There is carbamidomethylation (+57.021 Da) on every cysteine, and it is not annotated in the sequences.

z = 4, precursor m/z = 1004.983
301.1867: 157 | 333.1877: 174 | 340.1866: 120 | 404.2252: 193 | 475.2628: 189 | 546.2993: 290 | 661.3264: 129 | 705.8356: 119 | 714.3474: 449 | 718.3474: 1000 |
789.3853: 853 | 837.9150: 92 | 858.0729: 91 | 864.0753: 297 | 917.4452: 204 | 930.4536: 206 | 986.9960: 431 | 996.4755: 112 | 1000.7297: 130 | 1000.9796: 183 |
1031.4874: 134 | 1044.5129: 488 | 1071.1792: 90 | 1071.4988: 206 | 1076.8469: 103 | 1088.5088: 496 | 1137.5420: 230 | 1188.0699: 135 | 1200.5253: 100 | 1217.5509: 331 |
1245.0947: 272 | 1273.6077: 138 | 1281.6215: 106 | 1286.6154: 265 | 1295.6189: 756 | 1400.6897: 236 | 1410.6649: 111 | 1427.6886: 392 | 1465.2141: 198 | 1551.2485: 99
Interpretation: FREIQQELSSGRNEGQLN[Deamidated]GETNTPIEGNQAGDAAASAR, high
Calculated mass: 4015.8856 Da; Bond coverage: 19 of 37; Species: Homo sapiens; Neutral mass: 4015.903 Da; Residues whose order the peaks leave open: F1-I4, Q5-E14, G15-Q16, G19-E20, P24-I25, D32-A33, S36-R38
Fragment ions:
y8	718.3474
y9	789.3853
b23(2+)	1295.6189
y12	1088.5088
b18(2+)	1044.5129
y15(2+)	714.3474
b17(2+)	986.9960
y15	1427.6886
y13	1217.5509
b23(3+)	864.0753
b4	546.2993
b22(2+)	1245.0947
b23-18(2+)	1286.6154
b25(2+)	1400.6897
b20(2+)	1137.5420
b16(2+)	930.4536
y10	917.4452
b26(2+)	1465.2141
y4	404.2252
y5	475.2628
precursor-17(4+) isotope	1000.9796
y3	333.1877
b21(2+)	1188.0699
y11	1031.4874
precursor-17(4+)	1000.7297
y7	661.3264
internal PIE	340.1866
y15-17(2+)	705.8356
y15-17	1410.6649
b29(3+)	1076.8469
y13-17	1200.5253
b14(2+)	837.9150

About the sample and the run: In terms of species, the sample is from Homo sapiens. Digest: trypsin. The peptide ions were fragmented by HCD.